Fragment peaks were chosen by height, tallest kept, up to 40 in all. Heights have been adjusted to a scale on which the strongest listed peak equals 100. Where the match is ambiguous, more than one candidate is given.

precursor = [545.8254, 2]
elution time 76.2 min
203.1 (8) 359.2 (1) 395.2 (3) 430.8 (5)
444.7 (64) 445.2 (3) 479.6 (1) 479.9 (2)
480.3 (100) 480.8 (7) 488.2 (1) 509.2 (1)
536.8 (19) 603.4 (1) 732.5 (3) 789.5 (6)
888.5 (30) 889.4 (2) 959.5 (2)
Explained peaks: 888.5 -> b7, 536.8 -> precursor-H2O++, 203.1 -> y2, 789.5 -> b6, 732.5 -> b5, 959.5 -> b8, 889.4 -> b7 isotope, 603.4 -> b4
Best candidate: [TMTpro]-AGLGEGVAL, 99%
Modifications: a TMTpro tag on the N-terminus; Calculated mass: 1089.6355 Da; Mass error: +0.7 ppm; Intensity explained: 27%; Bonds covered: 5 of 8; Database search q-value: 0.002; Protein's organism: Streptomyces formicae; Measured neutral mass: 1089.636 Da; Specificity: one end was not made by the enzyme

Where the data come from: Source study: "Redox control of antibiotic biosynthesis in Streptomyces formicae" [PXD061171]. The sample was sourced from Streptomyces formicae. The study examines how the formicamycin biosynthetic gene cluster in Streptomyces formicae is regulated by its pathway-specific regulators, including the redox-sensitive MarR-family repressor ForJ. Whole-cell proteomics compared wild type with a forJ deletion mutant grown on solid medium, using TMT16plex multiplexing with high-pH reversed-phase fractionation. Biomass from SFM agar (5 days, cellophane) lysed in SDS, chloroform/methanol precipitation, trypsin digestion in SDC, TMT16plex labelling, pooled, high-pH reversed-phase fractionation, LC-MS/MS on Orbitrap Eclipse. The sample: material: whole-cell biomass; medium: SFM agar; time: 5 days growth. Protease for the digest: trypsin. The instrument was Orbitrap Eclipse, and the fragmentation method was CID. Expect fragment mass errors of up to 0.5 m/z.